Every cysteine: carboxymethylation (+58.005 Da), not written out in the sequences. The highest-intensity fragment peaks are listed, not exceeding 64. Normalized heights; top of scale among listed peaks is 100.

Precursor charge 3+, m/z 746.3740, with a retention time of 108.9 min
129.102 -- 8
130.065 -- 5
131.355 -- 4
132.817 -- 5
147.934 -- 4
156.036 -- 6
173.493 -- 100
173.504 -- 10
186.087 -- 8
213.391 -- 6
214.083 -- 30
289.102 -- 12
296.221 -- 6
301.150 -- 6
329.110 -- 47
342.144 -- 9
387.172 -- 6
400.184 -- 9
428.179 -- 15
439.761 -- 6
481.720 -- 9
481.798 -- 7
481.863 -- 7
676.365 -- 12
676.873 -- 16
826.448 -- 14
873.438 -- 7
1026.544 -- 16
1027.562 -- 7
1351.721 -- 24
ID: [+27.9949]-GGADVSGGVSAPDISLGEGHLSVK - 40%
Measured neutral mass: 2236.100 Da
Peak identities: y1-H2O 129.102; a3 186.087; b3 214.083; VSGG internal 301.150; b4 329.110; a5 400.184; b5 428.179; y13^2 676.365; y8 826.448; y13 1351.721

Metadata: The sample under study is from Homo sapiens. The protein sample was treated with trypsin for digestion. The spectra were recorded on Orbitrap Fusion.